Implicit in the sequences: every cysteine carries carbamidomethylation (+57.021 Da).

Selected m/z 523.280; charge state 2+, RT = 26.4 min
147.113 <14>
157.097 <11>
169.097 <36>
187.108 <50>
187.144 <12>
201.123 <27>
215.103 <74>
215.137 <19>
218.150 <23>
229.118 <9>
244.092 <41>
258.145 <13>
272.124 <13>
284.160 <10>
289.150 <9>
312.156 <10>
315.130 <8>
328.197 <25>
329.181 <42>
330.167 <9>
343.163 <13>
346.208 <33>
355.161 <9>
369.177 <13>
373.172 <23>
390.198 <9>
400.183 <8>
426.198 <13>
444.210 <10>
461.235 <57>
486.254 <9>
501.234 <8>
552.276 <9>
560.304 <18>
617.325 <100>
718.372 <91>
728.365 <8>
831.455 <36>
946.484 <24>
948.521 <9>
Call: VDLTGVDQAK 99%
Modifications: none; Formula: C44H76N12O17; Matched intensity: 86%; Backbone bonds with an ion: 9 of 9; Protein: 60S ribosomal protein L6 (MMYC01_200531, A0A175WGX5); Species: Madurella mycetomatis; Observed mass: 1044.545 Da
Peak assignments: {"y1": 147.113, "GV internal": 157.097, "a2": 187.108, "LT-CO internal": 187.144, "y2-NH3": 201.123, "b2": 215.103, "LT internal": 215.137, "y2": 218.150, "DL internal": 229.118, "DQ internal": 244.092, "TGV internal": 258.145, "GVD internal": 272.124, "DLT-H2O internal": 312.156, "DQA internal": 315.130, "y3-H2O": 328.197, "y3-NH3": 329.181, "DLT internal": 330.167, "VDQ internal": 343.163, "y3": 346.208, "TGVD internal": 373.172, "GVDQ internal": 400.183, "y4-NH3": 444.210, "y4": 461.235, "b5": 486.254, "y5": 560.304, "y6": 617.325, "y7": 718.372, "y8": 831.455, "y9": 946.484}

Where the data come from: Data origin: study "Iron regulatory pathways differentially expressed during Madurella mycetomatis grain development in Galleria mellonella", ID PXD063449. The sample under study is from Madurella mycetomatis. Cleavage enzyme: trypsin. Fragment spectra were generated by HCD and measured on Q Exactive.